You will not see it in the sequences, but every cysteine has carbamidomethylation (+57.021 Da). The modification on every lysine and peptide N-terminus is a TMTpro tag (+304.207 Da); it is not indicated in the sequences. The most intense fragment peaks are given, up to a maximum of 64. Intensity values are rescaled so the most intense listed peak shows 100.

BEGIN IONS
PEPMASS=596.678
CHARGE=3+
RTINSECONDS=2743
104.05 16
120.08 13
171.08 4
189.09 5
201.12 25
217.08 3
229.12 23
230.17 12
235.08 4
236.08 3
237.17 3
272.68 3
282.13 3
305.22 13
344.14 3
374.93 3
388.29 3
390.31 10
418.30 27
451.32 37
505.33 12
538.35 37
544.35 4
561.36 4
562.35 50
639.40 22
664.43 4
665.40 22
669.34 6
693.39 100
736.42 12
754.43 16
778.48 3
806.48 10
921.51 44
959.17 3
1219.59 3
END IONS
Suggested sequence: ISGMIDLDTSK
Probability correct: 0.99
Modifications: only the fixed ones; Molecular formula: C65[13C]14H136N14[15N]4O25S; Monoisotopic mass: 1786.9996 Da; Explained intensity: 87%; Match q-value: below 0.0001; Taxon: Mus musculus; Neutral mass: 1787.012 Da
Peaks accounted for:
mz,ion
451.32,y1
538.35,y2
639.40,y3
754.43,y4
418.30,b1
505.33,b2
562.35,b3
693.39,b4
806.48,b5
921.51,b6
736.42,y4-18
390.31,a1
665.40,a4
171.08,TS-18 internal
189.09,TS internal
201.12,ID-28 internal
217.08,DT internal
229.12,ID internal
344.14,DLD internal
104.05,imm M
305.22,intact tag

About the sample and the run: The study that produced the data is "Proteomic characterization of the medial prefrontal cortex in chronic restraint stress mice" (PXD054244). Source species: Mus musculus. Conditions of this sample: material: medial prefrontal cortex. Enzymatic digestion was performed using trypsin. Acquired on Orbitrap Fusion Lumos.